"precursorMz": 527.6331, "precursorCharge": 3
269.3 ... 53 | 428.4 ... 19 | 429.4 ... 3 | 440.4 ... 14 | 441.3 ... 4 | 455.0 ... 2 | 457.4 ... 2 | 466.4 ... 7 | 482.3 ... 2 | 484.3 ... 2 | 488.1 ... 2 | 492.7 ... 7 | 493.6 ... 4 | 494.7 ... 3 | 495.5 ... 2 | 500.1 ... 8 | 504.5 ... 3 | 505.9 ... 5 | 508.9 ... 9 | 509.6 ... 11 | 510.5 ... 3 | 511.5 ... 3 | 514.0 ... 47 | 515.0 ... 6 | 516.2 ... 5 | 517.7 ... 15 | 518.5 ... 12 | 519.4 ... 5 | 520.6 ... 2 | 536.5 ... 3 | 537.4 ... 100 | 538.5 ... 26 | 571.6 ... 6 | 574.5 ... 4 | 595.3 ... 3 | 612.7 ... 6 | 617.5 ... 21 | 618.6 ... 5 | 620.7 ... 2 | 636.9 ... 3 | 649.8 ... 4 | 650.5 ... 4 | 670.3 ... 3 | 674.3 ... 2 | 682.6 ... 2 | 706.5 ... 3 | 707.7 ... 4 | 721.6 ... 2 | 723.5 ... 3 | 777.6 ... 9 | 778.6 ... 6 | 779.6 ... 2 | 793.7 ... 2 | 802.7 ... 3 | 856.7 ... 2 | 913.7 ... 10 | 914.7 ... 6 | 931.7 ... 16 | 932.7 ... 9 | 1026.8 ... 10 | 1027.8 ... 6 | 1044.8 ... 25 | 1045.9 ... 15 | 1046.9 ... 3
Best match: ELGKFDLAGIPPAPR (0.99)
PTMs: none; Bonds covered: 5 of 14; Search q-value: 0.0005; Neutral mass: 1579.877 Da; Order not fixed by the main ion series: E1-K4, F5-A8, P12-R15
Identified fragments: y5++ 269.3, b4 428.4, b4 13C 429.4, y4 440.4, y4 13C 441.3, b9++ 466.4, b10-H2O++ 514.0, y5 537.4, y5 13C 538.5, b11++ 571.6, y6 650.5, y7 707.7, b9-H2O 913.7, b9-H2O 13C 914.7, b9 931.7, b9 13C 932.7, b10 1044.8, b10 13C 1045.9

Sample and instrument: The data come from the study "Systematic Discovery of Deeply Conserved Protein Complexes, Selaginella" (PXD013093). This sample is of Selaginella moellendorffii origin. Sample details: run type: fraction series; material: green tissue; extract: native protein extract, size exclusion chromatography; fraction: SEC fraction 23. Digestion was done with trypsin. Measured on Orbitrap Fusion Lumos. Fragment tolerance: 0.5 m/z.